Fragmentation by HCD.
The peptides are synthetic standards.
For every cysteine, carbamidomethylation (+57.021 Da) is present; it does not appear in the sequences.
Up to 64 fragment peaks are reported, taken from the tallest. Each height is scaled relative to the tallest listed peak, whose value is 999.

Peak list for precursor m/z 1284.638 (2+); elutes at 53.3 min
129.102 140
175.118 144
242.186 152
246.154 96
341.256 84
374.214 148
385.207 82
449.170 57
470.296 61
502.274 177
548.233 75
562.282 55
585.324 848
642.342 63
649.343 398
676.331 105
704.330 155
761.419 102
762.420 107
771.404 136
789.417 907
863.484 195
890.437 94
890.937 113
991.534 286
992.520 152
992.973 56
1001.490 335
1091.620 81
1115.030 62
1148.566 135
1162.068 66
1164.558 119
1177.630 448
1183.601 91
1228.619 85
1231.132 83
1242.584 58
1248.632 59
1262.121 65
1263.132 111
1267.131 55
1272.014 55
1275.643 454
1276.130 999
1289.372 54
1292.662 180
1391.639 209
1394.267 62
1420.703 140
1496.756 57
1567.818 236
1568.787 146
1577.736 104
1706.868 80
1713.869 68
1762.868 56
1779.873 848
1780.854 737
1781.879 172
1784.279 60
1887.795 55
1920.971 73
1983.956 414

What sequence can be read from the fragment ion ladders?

At charge 2+, a precursor m/z of 1284.638 gives a neutral mass of 2567.261 Da.

y-ion ladder, read starting at the C-terminus, from H2O plus a proton (19.018):
y1 175.118: +156.100 = R
y2 246.154: +71.036 = A
y3 374.214: +128.060 = Q
y4 502.274: +128.060 = Q
y5 649.343: +147.069 = F
y6 762.420: +113.077 = L/I
y7 863.484: +101.064 = T
y8 991.534: +128.050 = Q
y 1177.630: +186.096 = a gap, perhaps W, or S + V
y 1292.662: +115.032 = D
y 1420.703: +128.041 = Q
y 1983.956: +563.253 = unidentified residues
Gap between the last y ion and the whole peptide (MH+): 584.31 = unidentified residues

b ions read from the N-terminal end; the starting point is a proton (1.007):
b2 242.186: +241.179 = a gap, perhaps K + L/I
b3 341.256: +99.070 = V
b4 470.296: +129.040 = E
b5 585.324: +115.028 = D
b6 642.342: +57.018 = G
b7 789.417: +147.075 = F
b9 1001.490: +212.073 = a gap, perhaps D + P
b10 1148.566: +147.076 = F
b12 1391.639: +243.073 = a gap, perhaps D + Q, or E + N
b 1577.736: +186.097 = a gap, perhaps W, or S + V

That gives [241.179 Da]VEDGF[212.073 Da]FQD[186.097 Da]QTLFQQAR; these steps do not settle the rest. I and L are not distinguished.

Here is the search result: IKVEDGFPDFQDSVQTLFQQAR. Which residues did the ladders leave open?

241.179: IK, 241.179 by calculation
212.073: PD, 212.080 by calculation
186.097: SV, 186.100 by calculation
Calculated mass 2567.266 Da; observed 2567.261 Da.

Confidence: 99%
Fragment matches: y1 (175.118); b2 (242.186); y2 (246.154); b3 (341.256); y3 (374.214); b4 (470.296); y4 (502.274); b5 (585.324); b6 (642.342); y5 (649.343); a7 (761.419); y6 (762.420); b7-H2O (771.404); b7 (789.417); y7 (863.484); y15^2+ (890.437); y15^2+ isotope (890.937); y8 (991.534); b9 (1001.490); b10 (1148.566); b20^2+ (1162.068); y10 (1177.630); p-H2O^2+ (1275.643); p-NH3^2+ (1276.130); y11 (1292.662); b12 (1391.639); y12 (1420.703); b14 (1577.736); y15-NH3 (1762.868); y15 (1779.873); y17 (1983.956)